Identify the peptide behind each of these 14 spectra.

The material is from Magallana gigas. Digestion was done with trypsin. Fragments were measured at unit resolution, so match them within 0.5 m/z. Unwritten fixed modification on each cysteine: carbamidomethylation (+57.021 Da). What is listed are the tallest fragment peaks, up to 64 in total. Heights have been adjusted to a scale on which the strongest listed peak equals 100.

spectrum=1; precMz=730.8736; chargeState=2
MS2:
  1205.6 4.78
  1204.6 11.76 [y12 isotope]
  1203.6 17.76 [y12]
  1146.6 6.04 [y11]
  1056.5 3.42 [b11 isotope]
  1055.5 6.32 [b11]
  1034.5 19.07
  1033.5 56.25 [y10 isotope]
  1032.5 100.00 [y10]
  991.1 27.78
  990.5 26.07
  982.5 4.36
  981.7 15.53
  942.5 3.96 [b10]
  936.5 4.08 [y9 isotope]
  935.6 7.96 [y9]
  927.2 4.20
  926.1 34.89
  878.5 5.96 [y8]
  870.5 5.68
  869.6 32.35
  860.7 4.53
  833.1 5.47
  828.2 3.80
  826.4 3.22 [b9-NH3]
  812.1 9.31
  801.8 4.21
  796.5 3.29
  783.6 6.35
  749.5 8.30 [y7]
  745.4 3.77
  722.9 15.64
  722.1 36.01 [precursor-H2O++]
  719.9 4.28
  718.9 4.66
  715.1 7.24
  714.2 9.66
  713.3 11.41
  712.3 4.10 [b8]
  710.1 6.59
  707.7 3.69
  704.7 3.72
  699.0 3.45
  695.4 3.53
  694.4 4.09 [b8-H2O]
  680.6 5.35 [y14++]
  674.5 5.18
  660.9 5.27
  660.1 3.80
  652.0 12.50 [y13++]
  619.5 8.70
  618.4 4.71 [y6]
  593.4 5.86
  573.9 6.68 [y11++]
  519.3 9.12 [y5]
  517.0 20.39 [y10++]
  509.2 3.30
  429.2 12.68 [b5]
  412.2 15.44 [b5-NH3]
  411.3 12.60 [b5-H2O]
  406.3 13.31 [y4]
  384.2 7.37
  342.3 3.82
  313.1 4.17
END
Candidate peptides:
* TGVGNPGEMVISTAK (99%)
Formula: C61H105N17O22S
Calculated mass: 1459.7341 Da
Explained intensity: 54%
Residues the ladder does not order: S12-K15

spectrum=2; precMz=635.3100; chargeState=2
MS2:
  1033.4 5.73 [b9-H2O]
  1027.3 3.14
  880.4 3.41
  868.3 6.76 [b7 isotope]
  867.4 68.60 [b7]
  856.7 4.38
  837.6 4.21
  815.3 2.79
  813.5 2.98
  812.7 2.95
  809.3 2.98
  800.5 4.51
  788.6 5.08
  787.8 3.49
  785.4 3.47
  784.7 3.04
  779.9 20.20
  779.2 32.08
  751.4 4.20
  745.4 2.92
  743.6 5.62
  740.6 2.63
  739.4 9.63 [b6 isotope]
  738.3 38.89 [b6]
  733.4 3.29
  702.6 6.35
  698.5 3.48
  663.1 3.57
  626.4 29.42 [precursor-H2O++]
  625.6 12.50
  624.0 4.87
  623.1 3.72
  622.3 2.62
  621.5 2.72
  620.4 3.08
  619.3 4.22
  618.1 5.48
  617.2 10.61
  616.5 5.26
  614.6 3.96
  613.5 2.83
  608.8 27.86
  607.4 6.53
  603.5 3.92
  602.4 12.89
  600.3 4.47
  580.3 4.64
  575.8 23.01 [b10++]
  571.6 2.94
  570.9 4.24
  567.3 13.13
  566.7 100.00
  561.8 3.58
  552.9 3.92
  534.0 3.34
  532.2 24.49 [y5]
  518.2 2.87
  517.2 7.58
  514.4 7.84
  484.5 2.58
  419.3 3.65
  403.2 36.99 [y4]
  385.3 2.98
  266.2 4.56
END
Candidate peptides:
* HLQDLMEPSVT (90%)
Formula: C54H88N14O19S
Calculated mass: 1268.6071 Da
Explained intensity: 37%
Residues the ladder does not order: H1-M6, P8-V10

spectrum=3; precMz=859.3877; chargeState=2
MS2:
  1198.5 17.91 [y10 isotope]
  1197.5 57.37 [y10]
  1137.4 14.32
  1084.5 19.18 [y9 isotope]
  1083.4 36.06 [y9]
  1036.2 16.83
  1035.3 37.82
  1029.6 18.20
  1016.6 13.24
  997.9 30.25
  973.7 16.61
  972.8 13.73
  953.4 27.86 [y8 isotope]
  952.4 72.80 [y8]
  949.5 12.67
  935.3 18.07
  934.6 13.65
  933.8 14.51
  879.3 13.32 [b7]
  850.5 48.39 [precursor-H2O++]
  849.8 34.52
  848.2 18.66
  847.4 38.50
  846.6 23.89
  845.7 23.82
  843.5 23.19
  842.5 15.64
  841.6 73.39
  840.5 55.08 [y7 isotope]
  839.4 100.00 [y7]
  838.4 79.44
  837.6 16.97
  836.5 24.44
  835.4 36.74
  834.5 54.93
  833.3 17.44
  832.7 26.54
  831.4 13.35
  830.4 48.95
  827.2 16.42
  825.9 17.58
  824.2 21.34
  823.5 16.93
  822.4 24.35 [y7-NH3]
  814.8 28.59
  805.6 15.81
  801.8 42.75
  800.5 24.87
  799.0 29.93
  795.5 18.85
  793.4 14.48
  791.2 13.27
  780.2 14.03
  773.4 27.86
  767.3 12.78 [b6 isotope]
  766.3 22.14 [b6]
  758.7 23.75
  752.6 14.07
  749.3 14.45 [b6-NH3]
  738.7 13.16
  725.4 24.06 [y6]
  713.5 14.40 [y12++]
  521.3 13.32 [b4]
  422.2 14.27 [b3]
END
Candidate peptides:
* YEEVNMINSDFTQK (99%)
Formula: C74H112N18O27S
Calculated mass: 1716.7665 Da
Explained intensity: 34%
Residues the ladder does not order: Y1-E2, S9-K14

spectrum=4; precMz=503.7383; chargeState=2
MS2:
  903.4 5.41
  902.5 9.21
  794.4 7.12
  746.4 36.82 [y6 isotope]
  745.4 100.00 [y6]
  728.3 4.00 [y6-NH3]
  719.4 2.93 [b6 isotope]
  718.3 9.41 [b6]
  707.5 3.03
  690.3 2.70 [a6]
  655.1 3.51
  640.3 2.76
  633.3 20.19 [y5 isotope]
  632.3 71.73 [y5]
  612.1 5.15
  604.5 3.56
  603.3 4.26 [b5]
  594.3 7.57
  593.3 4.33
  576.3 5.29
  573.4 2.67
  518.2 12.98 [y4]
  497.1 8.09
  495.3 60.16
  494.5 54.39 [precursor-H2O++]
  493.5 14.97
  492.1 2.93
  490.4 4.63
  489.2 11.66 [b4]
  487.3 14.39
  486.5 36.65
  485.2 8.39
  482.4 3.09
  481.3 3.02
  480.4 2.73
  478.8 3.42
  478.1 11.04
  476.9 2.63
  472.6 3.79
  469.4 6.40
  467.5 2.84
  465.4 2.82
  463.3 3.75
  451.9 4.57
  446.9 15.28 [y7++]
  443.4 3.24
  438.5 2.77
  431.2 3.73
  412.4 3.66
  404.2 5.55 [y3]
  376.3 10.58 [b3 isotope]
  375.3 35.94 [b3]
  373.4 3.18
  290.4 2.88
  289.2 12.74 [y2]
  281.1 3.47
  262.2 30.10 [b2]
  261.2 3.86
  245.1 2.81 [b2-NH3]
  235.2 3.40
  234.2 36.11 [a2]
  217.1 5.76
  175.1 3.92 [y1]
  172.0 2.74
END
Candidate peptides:
* NFLNNDNR (99%)
Formula: C41H63N15O15
Calculated mass: 1005.4628 Da
Explained intensity: 62%
Residues the ladder does not order: none

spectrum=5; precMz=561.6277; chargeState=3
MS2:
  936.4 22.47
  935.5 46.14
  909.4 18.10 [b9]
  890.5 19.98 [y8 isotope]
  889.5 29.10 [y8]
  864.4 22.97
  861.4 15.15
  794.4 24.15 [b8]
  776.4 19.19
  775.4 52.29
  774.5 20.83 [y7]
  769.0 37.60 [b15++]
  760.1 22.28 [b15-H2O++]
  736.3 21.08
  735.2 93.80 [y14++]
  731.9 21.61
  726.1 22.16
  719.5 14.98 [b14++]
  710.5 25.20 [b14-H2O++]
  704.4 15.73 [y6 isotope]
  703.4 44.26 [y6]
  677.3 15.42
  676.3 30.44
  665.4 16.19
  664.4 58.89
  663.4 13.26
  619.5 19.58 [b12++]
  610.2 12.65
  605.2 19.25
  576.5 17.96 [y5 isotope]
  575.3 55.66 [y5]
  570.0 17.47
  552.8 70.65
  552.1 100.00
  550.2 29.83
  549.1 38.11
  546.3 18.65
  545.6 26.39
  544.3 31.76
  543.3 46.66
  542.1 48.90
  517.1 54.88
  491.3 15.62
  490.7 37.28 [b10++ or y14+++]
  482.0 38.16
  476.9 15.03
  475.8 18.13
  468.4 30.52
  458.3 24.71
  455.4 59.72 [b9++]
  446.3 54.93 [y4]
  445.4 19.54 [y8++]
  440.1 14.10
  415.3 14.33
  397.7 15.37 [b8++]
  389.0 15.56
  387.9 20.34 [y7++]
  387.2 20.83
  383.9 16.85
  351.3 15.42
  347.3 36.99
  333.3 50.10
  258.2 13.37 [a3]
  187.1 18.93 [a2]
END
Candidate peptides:
* TLAHNSGLDAQESIVK (99%)
Formula: C71H119N21O26
Calculated mass: 1681.8635 Da
Explained intensity: 36%
Residues the ladder does not order: T1-L2, A3-L8, S13-I14

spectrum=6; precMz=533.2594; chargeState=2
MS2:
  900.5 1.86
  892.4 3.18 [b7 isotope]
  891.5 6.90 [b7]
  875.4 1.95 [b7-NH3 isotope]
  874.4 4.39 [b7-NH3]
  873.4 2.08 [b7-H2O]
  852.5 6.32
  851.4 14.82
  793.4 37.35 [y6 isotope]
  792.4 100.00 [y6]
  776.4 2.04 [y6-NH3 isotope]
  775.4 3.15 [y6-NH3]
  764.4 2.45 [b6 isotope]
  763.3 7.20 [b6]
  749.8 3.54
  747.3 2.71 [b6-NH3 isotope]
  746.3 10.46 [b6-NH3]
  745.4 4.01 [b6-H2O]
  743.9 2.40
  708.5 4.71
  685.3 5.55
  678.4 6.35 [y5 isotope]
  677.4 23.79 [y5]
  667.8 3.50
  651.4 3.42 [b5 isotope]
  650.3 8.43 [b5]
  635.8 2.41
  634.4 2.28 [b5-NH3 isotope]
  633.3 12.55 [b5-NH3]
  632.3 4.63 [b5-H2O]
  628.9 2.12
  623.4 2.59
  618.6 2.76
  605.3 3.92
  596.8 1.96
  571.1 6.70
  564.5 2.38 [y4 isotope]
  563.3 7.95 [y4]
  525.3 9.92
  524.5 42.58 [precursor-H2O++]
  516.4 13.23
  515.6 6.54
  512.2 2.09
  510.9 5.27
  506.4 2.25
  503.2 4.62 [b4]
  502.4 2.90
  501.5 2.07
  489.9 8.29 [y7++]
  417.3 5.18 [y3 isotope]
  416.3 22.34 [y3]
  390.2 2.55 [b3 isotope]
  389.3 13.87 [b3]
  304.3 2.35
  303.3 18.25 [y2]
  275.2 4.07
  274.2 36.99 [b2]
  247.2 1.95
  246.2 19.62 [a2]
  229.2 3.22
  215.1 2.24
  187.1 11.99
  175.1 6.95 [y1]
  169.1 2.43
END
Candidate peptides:
* SWDNFLQR (99%)
Formula: C48H68N14O14
Calculated mass: 1064.5039 Da
Explained intensity: 76%
Residues the ladder does not order: none

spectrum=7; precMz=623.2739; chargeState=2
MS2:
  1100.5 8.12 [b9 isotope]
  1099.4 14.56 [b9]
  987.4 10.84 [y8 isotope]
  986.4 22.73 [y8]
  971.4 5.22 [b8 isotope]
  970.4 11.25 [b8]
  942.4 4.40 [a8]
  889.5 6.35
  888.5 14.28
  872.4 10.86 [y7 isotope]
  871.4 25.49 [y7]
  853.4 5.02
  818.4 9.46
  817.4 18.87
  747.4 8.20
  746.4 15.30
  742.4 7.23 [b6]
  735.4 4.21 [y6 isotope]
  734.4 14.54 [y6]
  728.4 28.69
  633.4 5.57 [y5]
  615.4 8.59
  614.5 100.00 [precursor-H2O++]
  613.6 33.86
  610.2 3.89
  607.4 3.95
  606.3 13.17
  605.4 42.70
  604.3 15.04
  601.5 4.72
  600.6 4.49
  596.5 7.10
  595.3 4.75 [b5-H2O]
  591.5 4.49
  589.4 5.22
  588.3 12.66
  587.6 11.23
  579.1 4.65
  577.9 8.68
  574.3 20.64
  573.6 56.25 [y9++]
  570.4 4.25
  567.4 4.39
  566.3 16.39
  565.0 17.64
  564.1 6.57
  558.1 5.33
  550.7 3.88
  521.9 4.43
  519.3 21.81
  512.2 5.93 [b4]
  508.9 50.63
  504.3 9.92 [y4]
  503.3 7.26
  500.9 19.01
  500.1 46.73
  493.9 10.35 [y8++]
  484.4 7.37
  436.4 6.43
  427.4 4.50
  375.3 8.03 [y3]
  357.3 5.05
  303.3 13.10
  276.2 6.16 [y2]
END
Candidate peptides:
* VCDHTEEVEK (99%)
Formula: C50H80N14O21S
Calculated mass: 1244.5343 Da
Explained intensity: 38%
Residues the ladder does not order: none

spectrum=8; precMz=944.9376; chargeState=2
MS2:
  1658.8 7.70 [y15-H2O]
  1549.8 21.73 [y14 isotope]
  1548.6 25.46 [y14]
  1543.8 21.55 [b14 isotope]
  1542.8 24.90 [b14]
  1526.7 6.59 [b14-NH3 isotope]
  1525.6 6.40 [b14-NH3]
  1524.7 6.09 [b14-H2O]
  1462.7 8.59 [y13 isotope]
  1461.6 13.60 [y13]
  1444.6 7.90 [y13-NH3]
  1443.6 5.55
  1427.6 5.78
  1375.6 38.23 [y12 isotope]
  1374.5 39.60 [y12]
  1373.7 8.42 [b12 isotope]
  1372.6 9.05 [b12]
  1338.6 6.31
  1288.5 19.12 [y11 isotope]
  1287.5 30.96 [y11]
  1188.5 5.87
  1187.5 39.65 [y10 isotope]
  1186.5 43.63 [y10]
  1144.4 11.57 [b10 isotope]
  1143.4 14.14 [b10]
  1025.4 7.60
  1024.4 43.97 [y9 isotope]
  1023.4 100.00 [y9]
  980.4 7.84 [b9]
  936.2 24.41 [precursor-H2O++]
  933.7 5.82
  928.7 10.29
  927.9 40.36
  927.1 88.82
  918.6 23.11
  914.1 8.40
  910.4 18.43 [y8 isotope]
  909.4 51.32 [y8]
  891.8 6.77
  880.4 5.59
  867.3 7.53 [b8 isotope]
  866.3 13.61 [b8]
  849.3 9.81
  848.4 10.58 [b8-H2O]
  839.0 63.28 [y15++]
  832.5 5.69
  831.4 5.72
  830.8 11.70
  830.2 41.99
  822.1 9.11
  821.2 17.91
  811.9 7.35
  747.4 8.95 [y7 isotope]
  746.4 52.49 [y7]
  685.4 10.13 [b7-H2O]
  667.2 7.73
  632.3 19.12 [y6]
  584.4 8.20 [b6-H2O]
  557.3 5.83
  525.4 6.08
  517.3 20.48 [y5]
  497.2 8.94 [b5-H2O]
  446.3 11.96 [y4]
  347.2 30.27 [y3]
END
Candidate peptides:
* LVQSSSTYNYNDAVDGR (99%)
Formula: C79H121N23O31
Calculated mass: 1887.8599 Da
Explained intensity: 72%
Residues the ladder does not order: L1-V2, D15-R17

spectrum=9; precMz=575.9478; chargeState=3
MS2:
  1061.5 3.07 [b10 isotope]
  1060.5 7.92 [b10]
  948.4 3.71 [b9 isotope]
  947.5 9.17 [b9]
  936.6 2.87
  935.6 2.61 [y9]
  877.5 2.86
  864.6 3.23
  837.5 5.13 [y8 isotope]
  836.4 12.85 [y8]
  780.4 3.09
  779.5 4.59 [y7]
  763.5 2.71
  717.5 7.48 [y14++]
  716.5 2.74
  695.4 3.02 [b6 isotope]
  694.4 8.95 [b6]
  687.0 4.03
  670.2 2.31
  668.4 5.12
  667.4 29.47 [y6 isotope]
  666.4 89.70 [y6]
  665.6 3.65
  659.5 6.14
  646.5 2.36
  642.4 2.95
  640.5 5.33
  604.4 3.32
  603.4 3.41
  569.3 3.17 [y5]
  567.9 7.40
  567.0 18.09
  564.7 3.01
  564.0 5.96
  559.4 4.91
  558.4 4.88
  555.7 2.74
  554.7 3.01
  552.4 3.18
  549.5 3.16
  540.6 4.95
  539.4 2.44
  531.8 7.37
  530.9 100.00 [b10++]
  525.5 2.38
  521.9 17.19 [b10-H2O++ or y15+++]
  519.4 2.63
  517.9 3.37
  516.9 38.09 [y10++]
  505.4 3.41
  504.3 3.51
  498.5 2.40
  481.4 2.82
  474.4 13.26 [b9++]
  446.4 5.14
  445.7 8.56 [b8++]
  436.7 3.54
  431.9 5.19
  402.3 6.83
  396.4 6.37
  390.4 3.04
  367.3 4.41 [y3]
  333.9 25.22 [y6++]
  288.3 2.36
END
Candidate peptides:
* YEKDSAPVGIPSDYGK (99%)
Formula: C77H116N18O27
Calculated mass: 1724.8257 Da
Explained intensity: 69%
Residues the ladder does not order: Y1-E2, K3-A6, S12-D13, Y14-K16

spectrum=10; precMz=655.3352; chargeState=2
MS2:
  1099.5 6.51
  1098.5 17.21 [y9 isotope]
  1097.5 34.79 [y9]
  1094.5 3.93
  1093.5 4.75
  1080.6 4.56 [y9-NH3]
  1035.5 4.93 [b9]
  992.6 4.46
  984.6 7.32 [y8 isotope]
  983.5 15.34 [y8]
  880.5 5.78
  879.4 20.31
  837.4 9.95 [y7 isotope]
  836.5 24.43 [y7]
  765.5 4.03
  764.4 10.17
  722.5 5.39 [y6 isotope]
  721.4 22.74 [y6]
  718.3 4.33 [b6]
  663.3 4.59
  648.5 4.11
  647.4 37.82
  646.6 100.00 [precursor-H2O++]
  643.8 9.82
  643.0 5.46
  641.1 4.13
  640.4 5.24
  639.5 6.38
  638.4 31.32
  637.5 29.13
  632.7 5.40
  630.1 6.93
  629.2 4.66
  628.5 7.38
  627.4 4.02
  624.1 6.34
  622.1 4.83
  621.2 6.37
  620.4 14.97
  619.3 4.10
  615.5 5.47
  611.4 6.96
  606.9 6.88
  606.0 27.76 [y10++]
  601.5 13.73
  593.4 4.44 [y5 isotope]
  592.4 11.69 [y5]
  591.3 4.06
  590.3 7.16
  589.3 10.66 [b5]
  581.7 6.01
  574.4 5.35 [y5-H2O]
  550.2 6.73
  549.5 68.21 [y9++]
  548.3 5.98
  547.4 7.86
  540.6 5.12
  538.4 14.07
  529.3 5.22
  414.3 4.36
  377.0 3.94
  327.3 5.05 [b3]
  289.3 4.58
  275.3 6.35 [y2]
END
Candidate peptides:
* VINFDESTEKK (99%)
Formula: C57H92N14O21
Calculated mass: 1308.6561 Da
Explained intensity: 51%
Residues the ladder does not order: S7-E9

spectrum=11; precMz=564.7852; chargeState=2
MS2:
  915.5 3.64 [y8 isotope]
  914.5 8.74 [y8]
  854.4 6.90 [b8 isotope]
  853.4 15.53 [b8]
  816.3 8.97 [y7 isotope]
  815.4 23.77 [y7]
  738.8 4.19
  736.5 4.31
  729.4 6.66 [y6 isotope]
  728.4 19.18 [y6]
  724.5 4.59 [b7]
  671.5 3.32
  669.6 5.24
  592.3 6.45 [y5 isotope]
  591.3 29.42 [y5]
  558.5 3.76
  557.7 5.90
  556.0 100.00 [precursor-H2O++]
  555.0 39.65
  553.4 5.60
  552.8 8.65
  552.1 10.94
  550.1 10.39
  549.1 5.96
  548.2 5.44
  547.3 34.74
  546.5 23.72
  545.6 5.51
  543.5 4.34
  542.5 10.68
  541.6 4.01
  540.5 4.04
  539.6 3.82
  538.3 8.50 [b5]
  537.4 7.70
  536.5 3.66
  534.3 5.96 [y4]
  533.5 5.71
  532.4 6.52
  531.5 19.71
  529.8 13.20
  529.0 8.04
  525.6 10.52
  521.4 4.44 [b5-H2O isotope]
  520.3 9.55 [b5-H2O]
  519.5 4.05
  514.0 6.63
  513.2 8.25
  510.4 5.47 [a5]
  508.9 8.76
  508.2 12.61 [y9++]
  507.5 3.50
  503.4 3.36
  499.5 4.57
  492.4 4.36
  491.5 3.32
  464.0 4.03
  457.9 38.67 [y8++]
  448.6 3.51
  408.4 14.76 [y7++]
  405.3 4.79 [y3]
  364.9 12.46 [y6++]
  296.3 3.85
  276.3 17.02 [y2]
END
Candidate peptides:
* LTVSHGEETR (99%)
Formula: C46H77N15O18
Calculated mass: 1127.5571 Da
Explained intensity: 52%
Residues the ladder does not order: T9-R10

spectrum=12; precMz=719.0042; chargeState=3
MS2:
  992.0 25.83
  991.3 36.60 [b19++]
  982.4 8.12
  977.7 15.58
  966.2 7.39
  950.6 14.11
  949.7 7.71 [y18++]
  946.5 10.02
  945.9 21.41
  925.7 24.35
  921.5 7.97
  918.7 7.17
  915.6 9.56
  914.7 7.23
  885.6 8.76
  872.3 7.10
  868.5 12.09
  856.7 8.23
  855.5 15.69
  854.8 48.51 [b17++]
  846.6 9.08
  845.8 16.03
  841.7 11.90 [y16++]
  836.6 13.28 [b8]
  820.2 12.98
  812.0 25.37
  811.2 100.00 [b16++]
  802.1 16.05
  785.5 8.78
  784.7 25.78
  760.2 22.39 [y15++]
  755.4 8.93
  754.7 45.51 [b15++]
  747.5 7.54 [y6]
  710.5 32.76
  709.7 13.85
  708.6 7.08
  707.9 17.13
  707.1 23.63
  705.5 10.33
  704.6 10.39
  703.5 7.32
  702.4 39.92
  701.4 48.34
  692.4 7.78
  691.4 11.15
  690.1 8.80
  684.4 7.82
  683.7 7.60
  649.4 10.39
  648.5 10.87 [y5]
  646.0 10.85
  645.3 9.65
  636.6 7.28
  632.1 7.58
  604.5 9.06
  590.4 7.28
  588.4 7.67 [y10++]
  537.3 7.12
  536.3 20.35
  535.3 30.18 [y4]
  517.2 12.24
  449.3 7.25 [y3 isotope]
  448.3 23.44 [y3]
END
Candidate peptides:
* EQESYAGAGSVAEEVLSCIR (90%)
Formula: C89H143N25O35S
Calculated mass: 2153.9899 Da
Explained intensity: 35%
Residues the ladder does not order: E1-Q2, E3-S4, A6-A8, G9-S10, V11-E14, C18-I19

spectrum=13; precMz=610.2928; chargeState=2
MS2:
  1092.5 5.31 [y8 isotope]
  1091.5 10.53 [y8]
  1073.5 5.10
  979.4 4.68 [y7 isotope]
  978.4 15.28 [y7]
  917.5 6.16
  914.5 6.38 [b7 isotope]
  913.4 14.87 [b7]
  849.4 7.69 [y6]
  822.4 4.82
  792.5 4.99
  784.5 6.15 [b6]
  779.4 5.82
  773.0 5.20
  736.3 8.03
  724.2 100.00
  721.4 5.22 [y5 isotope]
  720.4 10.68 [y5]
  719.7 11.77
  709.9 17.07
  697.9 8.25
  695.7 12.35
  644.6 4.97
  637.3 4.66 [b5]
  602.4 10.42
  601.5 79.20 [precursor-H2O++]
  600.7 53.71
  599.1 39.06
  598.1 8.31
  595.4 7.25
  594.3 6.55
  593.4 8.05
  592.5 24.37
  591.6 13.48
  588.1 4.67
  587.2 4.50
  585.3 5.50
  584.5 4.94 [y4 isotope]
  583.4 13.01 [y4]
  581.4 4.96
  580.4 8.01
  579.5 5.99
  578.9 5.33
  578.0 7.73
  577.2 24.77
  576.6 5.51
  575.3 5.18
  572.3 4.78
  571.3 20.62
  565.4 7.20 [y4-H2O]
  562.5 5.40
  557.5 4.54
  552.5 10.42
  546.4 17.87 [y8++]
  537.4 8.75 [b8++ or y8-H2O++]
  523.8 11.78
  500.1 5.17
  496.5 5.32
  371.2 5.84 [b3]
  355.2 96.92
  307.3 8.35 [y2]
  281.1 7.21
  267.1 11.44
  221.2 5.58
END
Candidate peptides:
* KIEEHFECK (99%)
Formula: C53H82N14O17S
Calculated mass: 1218.5703 Da
Explained intensity: 27%
Residues the ladder does not order: C8-K9

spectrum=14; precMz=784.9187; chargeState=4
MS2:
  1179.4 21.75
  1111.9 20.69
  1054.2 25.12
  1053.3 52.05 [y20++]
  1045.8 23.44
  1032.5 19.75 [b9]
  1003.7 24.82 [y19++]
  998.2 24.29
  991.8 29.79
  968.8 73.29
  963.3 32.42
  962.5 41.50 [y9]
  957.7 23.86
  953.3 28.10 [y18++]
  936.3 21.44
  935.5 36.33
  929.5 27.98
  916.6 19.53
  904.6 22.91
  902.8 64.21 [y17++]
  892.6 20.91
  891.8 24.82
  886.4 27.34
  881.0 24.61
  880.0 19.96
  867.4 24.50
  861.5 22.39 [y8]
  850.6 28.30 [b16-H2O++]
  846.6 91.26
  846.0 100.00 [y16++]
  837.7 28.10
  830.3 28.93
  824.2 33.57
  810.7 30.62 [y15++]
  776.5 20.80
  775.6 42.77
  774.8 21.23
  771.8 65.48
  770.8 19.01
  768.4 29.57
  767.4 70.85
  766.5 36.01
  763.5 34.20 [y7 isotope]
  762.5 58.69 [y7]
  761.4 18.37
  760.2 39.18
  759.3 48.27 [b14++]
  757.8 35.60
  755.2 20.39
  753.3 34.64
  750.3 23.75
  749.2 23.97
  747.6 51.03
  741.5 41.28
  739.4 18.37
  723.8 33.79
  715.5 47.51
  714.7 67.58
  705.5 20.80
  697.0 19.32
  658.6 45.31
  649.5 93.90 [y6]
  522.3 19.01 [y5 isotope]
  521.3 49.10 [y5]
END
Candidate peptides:
* TMTELQQSIVTTLATVQESLTVLQGMVSK (90%)
Formula: C134H234N34O47S2
Calculated mass: 3135.6407 Da
Explained intensity: 31%
Residues the ladder does not order: T1-I9, T15-L20, G25-K29